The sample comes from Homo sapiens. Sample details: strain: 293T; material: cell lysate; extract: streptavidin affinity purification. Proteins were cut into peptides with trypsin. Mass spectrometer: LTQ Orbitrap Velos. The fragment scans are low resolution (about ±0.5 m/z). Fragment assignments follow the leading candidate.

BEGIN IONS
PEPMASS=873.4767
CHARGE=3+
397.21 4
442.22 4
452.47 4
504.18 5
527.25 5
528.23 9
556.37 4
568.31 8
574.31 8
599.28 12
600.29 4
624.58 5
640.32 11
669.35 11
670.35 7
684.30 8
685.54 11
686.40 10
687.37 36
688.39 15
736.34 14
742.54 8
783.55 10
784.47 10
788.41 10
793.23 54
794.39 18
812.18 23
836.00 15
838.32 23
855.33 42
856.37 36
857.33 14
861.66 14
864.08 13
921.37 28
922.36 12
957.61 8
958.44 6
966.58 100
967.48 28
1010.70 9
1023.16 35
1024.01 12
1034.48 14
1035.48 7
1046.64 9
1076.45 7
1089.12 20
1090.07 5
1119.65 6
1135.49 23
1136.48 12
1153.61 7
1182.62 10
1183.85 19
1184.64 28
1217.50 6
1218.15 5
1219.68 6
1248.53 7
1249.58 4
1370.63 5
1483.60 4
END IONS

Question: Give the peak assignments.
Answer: 528.23 -> y4, 599.28 -> y5 +A, 736.34 -> y6 +H, 397.21 -> y7^2 +G, 921.37 -> y8 +Q, 1034.48 -> y9 +L, 1135.49 -> y10 +T, 568.31 -> y10^2, 1248.53 -> y11 +I, 861.66 -> y15^2, 966.58 -> y17^2 +PL, 1023.16 -> y18^2 +I, 1089.12 -> y19^2 +K[+4.0251], 1153.61 -> y20^2 +E, 1182.62 -> y21^2 +G, 788.41 -> y21^3, 1217.50 -> y22^2 +A, 812.18 -> y22^3, 836.00 -> y23^3 +A, 442.22 -> b5, 574.31 -> b6 +K[+4.0251], 687.37 -> b7 +I, 1370.63 -> b13, 742.54 -> b14^2 +I, 1010.70 -> b19^2, 1119.65 -> b21^2 +AF, 1219.68 -> b23^2 +EA, 957.61 -> y17-H2O^2, 556.37 -> b6-H2O, 669.35 -> b7-H2O, 793.23 -> y7 or b15^2, 600.29 -> y5+i, 688.39 -> b7+i, 922.36 -> y8+i, 1035.48 -> y9+i, 1136.48 -> y10+i, 1249.58 -> y11+i

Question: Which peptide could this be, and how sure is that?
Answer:
1) IAAGEK[+4.0251]IPLSQEEITLQGHAFEAR[+6.0201] (prob. 0.99)

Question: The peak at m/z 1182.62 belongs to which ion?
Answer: Ion: y21^2. m/z: 1182.62. Corresponds to the last 21 residues (GEKIPLSQEEITLQGHAFEAR), charge 2+.

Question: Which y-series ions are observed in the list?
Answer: y4, y5, y6, y7, y8, y9, y10, y11, y15, y17, y18, y19, y20, y21, y22 and y23.

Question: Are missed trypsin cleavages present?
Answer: None were missed.